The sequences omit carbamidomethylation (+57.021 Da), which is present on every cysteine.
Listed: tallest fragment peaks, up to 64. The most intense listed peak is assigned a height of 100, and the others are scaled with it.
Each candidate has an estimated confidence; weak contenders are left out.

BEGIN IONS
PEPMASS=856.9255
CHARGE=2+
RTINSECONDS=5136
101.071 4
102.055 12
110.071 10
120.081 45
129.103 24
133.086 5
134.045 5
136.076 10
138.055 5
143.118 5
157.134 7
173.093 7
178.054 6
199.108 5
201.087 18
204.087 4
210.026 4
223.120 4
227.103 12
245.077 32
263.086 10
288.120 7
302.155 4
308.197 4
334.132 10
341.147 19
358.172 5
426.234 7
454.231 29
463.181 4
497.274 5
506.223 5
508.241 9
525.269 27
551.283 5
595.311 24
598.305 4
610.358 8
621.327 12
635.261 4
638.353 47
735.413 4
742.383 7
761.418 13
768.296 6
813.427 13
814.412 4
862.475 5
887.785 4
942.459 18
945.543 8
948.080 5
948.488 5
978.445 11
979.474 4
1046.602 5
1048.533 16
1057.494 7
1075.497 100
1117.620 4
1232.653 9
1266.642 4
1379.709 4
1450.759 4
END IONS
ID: AIPENLPPLTADFAED
Certainty: almost certain, 99%
Theoretical neutral mass: 1711.8305 Da
Precursor error: +3.5 ppm
Matched intensity: 70%
Bond coverage: 10 of 15
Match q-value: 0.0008
Neutral mass: 1711.836 Da
Residues whose order the peaks leave open: A1-N5, P8-L9
Fragment matches:
- y_1 +D, 134.05
- y_2 +E, 263.09
- y_9, 978.45
- y_10 +P, 1075.50
- b_5, 525.27
- b_6 +L, 638.35
- b_7 +P, 735.41
- b_9 +PL, 945.54
- b_10 +T, 1046.60
- b_11 +A, 1117.62
- b_12 +D, 1232.65
- b_13 +F, 1379.71
- b_14 +A, 1450.76
- y_2-H2O, 245.08
- y_4-H2O, 463.18
- y_10-H2O, 1057.49
- b_5-NH3, 508.24
- b_6-NH3, 621.33
- a_2, 157.13
- a_5, 497.27
- a_6, 610.36
- internal-TA, 173.09
- internal-PE-CO, 199.11
- internal-AE, 201.09
- internal-PE, 227.10
- internal-TAD, 288.12
- internal-LPP, 308.20
- internal-PEN, 341.15
- internal-IPEN, 454.23
- internal-PENLP, 551.28
- internal-PPLTAD, 595.31
- immonium E, 102.06
- immonium F, 120.08

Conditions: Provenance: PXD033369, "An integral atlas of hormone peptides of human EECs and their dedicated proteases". The sample was prepared from Homo sapiens. Human ileum-derived organoids with doxycycline-inducible NEUROG3 were differentiated into enteroendocrine cells to study prohormone processing. CRISPR-Cas9 knockouts of hormone-processing proteases (PCSK1, PCSK2, PCSK1/PCSK2, CPE, CPB1 and others) were compared with parental and wild-type sibling clones by peptidomics of intracellular lysates and stimulated secretomes, in technical triplicates. Protease: none. Acquisition instrument: Orbitrap Exploris 480.